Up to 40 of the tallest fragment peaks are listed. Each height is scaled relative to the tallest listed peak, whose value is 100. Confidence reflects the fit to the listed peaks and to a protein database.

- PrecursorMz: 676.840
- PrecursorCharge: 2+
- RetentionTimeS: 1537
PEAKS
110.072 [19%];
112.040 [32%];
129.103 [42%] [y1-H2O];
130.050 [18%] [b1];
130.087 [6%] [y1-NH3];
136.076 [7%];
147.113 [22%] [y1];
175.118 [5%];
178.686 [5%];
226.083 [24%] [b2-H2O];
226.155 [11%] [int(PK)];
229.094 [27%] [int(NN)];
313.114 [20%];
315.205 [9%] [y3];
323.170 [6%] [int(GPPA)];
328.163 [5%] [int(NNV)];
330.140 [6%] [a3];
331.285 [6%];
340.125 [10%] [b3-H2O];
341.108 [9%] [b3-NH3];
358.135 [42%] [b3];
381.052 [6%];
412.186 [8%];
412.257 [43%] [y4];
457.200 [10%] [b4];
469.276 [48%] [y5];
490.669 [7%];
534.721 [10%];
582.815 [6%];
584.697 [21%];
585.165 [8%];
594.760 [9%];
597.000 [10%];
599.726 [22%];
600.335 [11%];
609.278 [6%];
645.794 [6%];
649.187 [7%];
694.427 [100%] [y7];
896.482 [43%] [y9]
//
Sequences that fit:
  (ac)-SNNVSDPKGPPAK, good
PTMs: acetylation on the N-terminus | Molecular formula: C57H93N17O21 | Calculated monoisotopic mass: 1351.6732 Da | Matched intensity: 68% | Organism: Homo sapiens | Observed mass: 1351.665 Da

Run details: Organism(s): Homo sapiens. Conditions of this sample: material: peripheral blood mononuclear cells; treatment: untreated control; extract: nuclear proteins; method: Q Exactive LC-MS/MS. Precursor fragmentation: HCD.